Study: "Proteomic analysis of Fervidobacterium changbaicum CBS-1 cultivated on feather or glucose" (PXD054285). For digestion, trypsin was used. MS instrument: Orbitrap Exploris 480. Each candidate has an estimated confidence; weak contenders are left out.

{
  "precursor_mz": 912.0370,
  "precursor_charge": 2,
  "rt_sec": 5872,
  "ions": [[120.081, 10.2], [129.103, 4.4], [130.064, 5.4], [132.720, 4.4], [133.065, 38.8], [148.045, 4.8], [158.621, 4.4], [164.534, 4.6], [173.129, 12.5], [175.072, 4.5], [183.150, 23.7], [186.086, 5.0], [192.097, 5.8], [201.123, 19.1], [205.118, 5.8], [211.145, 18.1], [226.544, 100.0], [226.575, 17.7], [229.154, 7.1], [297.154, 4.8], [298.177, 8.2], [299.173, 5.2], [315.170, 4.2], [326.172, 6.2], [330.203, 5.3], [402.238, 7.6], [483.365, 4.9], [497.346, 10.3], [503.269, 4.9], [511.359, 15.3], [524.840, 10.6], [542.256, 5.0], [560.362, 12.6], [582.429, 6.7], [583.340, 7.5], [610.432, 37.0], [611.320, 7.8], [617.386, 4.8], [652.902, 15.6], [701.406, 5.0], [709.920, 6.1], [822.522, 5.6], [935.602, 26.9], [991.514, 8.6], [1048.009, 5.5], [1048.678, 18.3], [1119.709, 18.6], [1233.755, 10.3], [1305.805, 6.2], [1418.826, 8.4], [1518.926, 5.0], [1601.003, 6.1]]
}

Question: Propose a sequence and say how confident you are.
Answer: KGVLIVPDILANAGGVTVS (99%)

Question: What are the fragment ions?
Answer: [(205.118, "y2"), (511.359, "b5"), (610.432, "b6"), (822.522, "b8"), (935.602, "b9"), (1048.678, "b10"), (524.840, "b10 2+"), (1119.709, "b11"), (560.362, "b11 2+"), (1233.755, "b12"), (617.386, "b12 2+"), (652.902, "b13 2+"), (1418.826, "b15"), (709.920, "b15 2+"), (701.406, "b15-NH3 2+"), (483.365, "a5"), (186.086, "internal AGG"), (299.173, "internal LAN"), (326.172, "internal PDI")]

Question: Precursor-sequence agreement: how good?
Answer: Theoretical m/z 912.0355; mass error +1.7 ppm.

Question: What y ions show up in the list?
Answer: y2.

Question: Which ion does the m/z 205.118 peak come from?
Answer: m/z 205.118 represents y2, namely the last 2 residues (VS), charge 1+.

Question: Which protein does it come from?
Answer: Glutamate dehydrogenase (CBS1_04315, A0ABX5QRC7), residues 341 to 359.